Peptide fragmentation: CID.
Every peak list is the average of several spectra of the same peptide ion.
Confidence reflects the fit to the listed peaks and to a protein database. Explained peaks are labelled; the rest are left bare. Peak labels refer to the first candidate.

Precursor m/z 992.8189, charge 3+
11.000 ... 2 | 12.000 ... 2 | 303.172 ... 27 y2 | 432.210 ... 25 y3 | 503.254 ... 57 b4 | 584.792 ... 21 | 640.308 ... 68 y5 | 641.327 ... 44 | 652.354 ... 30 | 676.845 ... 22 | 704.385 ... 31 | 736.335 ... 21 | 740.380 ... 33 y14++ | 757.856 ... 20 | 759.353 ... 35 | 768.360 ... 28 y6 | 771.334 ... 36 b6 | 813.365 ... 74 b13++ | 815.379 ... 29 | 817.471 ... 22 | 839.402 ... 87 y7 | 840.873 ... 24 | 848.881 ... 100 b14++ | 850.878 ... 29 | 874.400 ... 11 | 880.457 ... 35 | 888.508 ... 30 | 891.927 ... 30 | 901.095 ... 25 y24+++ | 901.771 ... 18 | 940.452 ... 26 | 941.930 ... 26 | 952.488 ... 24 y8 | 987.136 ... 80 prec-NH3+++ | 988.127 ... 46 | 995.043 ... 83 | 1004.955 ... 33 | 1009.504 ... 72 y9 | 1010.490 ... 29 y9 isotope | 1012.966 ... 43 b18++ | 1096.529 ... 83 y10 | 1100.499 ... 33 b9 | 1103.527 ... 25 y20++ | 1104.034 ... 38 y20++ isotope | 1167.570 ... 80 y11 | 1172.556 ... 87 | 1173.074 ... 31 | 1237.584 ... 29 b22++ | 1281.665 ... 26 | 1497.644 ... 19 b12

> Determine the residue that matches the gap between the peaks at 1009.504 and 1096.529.
Subtraction gives 87.025, which matches the residue mass of serine (S) (87.032).

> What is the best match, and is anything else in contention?
FQNLMHTLDFSYQALASGIAQHAEQR
Conf.: firm, 99%